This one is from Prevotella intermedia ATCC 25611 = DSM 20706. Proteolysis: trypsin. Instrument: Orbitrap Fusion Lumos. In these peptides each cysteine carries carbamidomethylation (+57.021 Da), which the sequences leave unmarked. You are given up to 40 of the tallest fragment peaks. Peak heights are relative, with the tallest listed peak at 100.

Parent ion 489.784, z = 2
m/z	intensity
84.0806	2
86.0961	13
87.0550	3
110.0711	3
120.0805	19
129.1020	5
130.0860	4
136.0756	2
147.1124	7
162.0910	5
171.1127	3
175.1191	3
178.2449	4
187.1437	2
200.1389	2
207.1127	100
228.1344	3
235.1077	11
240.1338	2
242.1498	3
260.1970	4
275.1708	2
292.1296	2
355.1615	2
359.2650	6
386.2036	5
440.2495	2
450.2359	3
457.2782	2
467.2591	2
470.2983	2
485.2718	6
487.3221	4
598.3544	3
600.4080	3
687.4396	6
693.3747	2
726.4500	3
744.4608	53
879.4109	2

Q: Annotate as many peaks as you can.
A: 147.11 [y_1], 260.20 [y_2], 359.27 [y_3], 487.32 [y_4], 600.41 [y_5], 687.44 [y_6], 744.46 [y_7], 235.11 [b_2], 292.13 [b_3], 129.10 [y_1-H2O], 130.09 [y_1-NH3], 470.30 [y_4-NH3], 726.45 [y_7-H2O], 207.11 [a_2], 200.14 [int. QV-CO], 228.13 [int. QV], 242.15 [int. LQ], 386.20 [int. GSLQ], 84.08 [K-NH3 immonium], 86.10 [L/I immonium], 120.08 [F immonium]

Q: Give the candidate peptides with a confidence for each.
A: {"SFGSLQVLK": "99%"}

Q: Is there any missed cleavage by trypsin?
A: Zero.

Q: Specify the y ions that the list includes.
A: y1, y2, y3, y4, y5, y6 and y7.

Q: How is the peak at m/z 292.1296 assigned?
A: That's b_3 at m/z 292.1296, in other words the first 3 residues (SFG), charge 1+.

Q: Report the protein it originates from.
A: Lipoprotein-releasing system ATP-binding protein LolD (CTM50_06390, A0A2D3NB91), residues 10 to 18 (not unique: other genes encoding it, 11).